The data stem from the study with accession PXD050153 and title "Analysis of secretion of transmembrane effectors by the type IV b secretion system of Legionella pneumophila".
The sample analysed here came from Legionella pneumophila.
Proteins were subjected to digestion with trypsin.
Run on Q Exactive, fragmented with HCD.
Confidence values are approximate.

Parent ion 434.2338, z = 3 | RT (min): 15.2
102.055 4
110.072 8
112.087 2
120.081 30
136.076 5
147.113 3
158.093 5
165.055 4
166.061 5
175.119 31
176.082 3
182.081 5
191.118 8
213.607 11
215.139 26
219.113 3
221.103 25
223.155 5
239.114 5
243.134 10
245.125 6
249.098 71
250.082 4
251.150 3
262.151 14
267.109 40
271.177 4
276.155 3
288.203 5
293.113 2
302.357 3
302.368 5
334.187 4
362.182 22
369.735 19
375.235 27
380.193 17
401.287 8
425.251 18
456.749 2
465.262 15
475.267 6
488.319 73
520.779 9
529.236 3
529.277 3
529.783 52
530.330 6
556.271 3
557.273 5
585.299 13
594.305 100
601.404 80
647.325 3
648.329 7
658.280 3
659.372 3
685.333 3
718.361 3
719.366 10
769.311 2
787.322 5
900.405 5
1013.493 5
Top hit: IEENREEILR (almost certain)
PTMs: none; Molecular formula: C54H93N17O20; Theoretical neutral mass: 1299.6783 Da; Mass error: +1.0 ppm; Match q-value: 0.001; Observed mass: 1299.680 Da; Order taken from the database: N4-R5
Annotated peaks:
y1+: 175.119
y2+: 288.203
y3+: 401.287
y4+: 530.330
y5+: 659.372
y7++: 465.262
y8++: 529.783
y9++: 594.305
b2+: 243.134
b7+: 900.405
b8+: 1013.493
y1-NH3+: 158.093
y2-NH3+: 271.177
y7-NH3++: 456.749
y8-H2O++: 520.779
y9-H2O++: 585.299
a2+: 215.139
internal EENR: 529.236
E immonium: 102.055
R-NH3 immonium: 112.087